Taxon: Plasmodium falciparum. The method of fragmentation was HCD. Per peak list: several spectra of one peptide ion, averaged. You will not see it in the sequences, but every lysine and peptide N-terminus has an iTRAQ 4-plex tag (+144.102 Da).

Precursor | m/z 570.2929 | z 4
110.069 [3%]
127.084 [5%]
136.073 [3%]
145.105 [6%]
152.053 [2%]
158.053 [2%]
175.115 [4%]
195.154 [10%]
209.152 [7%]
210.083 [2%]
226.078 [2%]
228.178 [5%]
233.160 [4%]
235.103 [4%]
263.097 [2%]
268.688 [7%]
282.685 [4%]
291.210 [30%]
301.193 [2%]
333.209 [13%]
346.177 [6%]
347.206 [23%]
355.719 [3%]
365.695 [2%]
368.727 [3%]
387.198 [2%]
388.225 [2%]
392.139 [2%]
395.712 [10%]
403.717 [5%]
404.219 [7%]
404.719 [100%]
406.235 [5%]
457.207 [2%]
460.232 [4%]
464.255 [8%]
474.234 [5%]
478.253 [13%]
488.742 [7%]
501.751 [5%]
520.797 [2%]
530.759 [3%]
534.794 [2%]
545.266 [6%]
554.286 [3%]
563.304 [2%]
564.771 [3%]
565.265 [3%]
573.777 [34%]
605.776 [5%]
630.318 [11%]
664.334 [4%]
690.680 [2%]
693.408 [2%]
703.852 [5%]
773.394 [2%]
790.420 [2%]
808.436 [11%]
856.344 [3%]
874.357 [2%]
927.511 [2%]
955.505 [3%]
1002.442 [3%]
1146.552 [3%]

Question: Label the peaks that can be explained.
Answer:
| m/z | ion |
|---|---|
| 145.105 | intact tag |
| 209.152 | b1++ |
| 235.103 | internal DF-CO |
| 263.097 | internal DF |
| 282.685 | b2++ |
| 291.210 | y1 |
| 347.206 | b3++ |
| 387.198 | y5-NH3++ |
| 388.225 | y2-H2O |
| 392.139 | internal FED |
| 395.712 | y5++ |
| 404.719 | b4++ |
| 406.235 | y2 |
| 460.232 | y6++ |
| 478.253 | b5++ |
| 534.794 | b6++ |
| 554.286 | precursor-CH4SO++++ |
| 563.304 | b7++ |
| 573.777 | y9-CH4SO++ |
| 605.776 | y9++ |
| 693.408 | b3 |
| 773.394 | y5-NH3 |
| 790.420 | y5 |
| 808.436 | b4 |
| 927.511 | a5 |
| 955.505 | b5 |
| 1146.552 | y9-CH4SO |

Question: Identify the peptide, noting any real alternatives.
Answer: {"KFEDFLGSM(ox)ENNRDK": 0.99}

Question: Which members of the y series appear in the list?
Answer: y1, y2, y5, y6 and y9.

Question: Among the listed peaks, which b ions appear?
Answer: b1, b2, b3, b4, b5, b6 and b7.

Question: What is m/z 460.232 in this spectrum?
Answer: What appears at m/z 460.232 is y6++, namely the last 6 residues (ENNRDK), charge 2+.